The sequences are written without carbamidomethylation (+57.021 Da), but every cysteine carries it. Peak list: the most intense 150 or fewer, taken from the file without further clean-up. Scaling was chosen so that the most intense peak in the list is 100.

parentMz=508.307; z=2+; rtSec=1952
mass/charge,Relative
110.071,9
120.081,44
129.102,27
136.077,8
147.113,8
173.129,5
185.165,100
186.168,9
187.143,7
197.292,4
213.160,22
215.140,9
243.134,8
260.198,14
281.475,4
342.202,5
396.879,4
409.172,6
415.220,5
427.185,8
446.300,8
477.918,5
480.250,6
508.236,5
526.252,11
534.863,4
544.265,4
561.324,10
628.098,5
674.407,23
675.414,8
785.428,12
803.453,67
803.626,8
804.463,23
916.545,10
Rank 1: VIELDSVLK
Reliability: high
Modified residues: none | Calculated mass: 1014.5961 Da | Cleavages seen: 7 of 8 | Residues the ladder does not order: S6-V7
Peak assignments: y1-H2O = 129.102, y1 = 147.113, a2 = 185.165, a2 iso1 = 186.168, b2 = 213.160, y4-NH3^2+ = 215.140, int(IE) = 243.134, y2 = 260.198, b3 = 342.202, int(LDSV) = 415.220, y4 = 446.300, y5 = 561.324, y6 = 674.407, y6 iso1 = 675.414, y7 = 803.453, y7 iso1 = 804.463, y8 = 916.545

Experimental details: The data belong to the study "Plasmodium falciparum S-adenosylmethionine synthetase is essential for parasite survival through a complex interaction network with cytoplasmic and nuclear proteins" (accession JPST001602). Biotin labelling (50 µM); streptavidin bead enrichment; SP3 tryptic digestion; nanoLC on HSS-T3 C18 with a 40-min gradient; Orbitrap Exploris 480 positive-mode DDA Top10; label-free quantification in MaxQuant; three technical replicates. Conditions of this sample: organism: Plasmodium falciparum; strain: NF54; extract: streptavidin pull-down of biotinylated proteins; method: nanoLC-MS/MS Orbitrap Exploris 480 DDA positive mode. Digestion was done with trypsin. The technique used to fragment the peptides was HCD.